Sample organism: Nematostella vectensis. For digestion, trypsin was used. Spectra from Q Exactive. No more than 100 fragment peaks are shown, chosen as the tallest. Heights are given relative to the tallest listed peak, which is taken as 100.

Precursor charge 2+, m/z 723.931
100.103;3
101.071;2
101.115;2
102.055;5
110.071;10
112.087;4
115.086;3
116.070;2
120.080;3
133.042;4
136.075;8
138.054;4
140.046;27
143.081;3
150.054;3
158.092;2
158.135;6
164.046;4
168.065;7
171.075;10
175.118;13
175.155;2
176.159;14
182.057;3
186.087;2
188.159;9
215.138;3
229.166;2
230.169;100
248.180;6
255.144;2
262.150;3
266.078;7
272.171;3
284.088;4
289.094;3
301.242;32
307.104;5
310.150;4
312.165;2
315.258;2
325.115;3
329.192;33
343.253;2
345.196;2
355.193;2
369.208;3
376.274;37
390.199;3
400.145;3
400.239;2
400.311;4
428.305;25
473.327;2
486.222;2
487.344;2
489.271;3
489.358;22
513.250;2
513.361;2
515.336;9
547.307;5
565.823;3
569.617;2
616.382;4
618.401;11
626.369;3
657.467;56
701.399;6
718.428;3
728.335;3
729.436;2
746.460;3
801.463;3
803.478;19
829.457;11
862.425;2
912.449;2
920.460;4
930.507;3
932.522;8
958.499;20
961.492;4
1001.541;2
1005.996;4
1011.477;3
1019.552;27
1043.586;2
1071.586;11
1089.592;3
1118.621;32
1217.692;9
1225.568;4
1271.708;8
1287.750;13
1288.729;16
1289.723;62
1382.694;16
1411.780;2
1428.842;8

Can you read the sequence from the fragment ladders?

Precursor record: m/z 723.931 | charge 2+ | neutral mass 1445.847 Da.

y series (read from the C-terminus; start 19.018, water plus a proton):
y1 376.274: +357.256 = K(+229.16)
y2 489.358: +113.084 = L/I
y3 618.401: +129.043 = E
y4 746.460: +128.059 = Q
y5 803.478: +57.018 = G
y6 932.522: +129.044 = E
y7 1019.552: +87.030 = S
y8 1118.621: +99.069 = V
Last y -> MH+ (whole peptide): 328.23 = V with the terminal +229.16

b ions in order from the N-terminus, measured from a proton (1.007):
b2 428.305: +427.298 = tentatively V + V, after taking off the terminal +229.16
b3 515.336: +87.031 = S
b? 701.399: +186.063 = a gap that fits W, or A + D, or E + G (order open)
b? 829.457: +128.058 = Q
b? 958.499: +129.042 = E
b? 1071.586: +113.087 = L/I
What remains between the final b ion and the whole peptide (MH+, less water)? 357.26 = K(+229.16)

The peptide (+229.16)-VVSEGQELK(+229.16) is the match, with a theoretical mass of 1445.850 Da. Caveat: nothing in these steps tells L from I.

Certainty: near certain, 99%
Peak assignments:
| m/z | ion |
|---|---|
| 101.07 | imm(Q) |
| 102.06 | imm(E) |
| 230.17 | cleaved tag |
| 301.24 | a1 |
| 376.27 | y1 |
| 400.31 | a2 |
| 428.31 | b2 |
| 487.34 | a3 |
| 489.36 | y2 |
| 515.34 | b3 |
| 618.40 | y3 |
| 626.37 | b4-18 |
| 701.40 | b5 |
| 729.44 | y4-17 |
| 746.46 | y4 |
| 801.46 | a6 |
| 803.48 | y5 |
| 829.46 | b6 |
| 930.51 | a7 |
| 932.52 | y6 |
| 958.50 | b7 |
| 1001.54 | y7-18 |
| 1019.55 | y7 |
| 1043.59 | a8 |
| 1071.59 | b8 |
| 1118.62 | y8 |